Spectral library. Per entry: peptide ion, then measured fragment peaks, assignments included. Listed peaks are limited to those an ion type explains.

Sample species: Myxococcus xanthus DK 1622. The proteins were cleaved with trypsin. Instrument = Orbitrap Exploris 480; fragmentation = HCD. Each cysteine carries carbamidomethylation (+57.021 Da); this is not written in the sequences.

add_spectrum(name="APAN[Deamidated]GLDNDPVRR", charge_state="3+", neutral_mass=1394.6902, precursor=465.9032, mzs=np.array([442.225, 614.308, 264.175, 578.789, 521.276, 378.709, 527.343, 662.837, 436.227, 284.125, 312.156, 510.318, 570.277, 569.260]), intensities=np.array([100, 92, 54, 45, 39, 23, 22, 18, 8, 5, 4, 4, 3, 2]), label=["y12^3", "y11^2", "y4^2", "y10^2", "y9^2", "y6^2", "y4", "y12^2", "y7^2", "int(PAN[Deamidated])", "int(DPV)", "y4-NH3", "y10-NH3^2", "int(PAN[Deamidated]GLD)"])
How sure: almost certain

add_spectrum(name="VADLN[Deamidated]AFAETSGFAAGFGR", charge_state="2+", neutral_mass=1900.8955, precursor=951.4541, mzs=np.array([1317.624, 286.140, 1503.689, 1170.555, 1099.519, 970.475, 869.428, 585.287, 371.230, 1388.664, 782.397, 436.231, 507.268, 578.306, 399.225, 808.888, 300.155, 415.182, 732.361, 725.371, 334.141, 557.297, 379.211, 1616.772, 567.276, 803.397, 496.241, 1486.669, 1081.500, 1485.668, 514.247, 1731.790, 714.340, 1299.607, 344.145, 686.328]), intensities=np.array([100, 78, 77, 75, 46, 44, 26, 19, 18, 17, 16, 16, 14, 14, 10, 9, 8, 8, 8, 6, 6, 5, 5, 4, 4, 4, 4, 4, 4, 4, 4, 3, 3, 3, 3, 2]), label=["y13", "b3", "y15", "y12", "y11", "y10", "y9", "b6", "a4", "y14", "y8", "y4", "y5", "y6", "b4", "y16^2", "int(ADL)", "int(ADLN[Deamidated])", "b7", "y7", "int(N[Deamidated]AF)", "a6", "y3", "y16", "b6-H2O", "b8", "b5-H2O", "y15-NH3", "y11-H2O", "y15-H2O", "b5", "y17", "b7-H2O", "y13-H2O", "int(DLN[Deamidated])", "y14-NH3^2"])
How sure: almost certain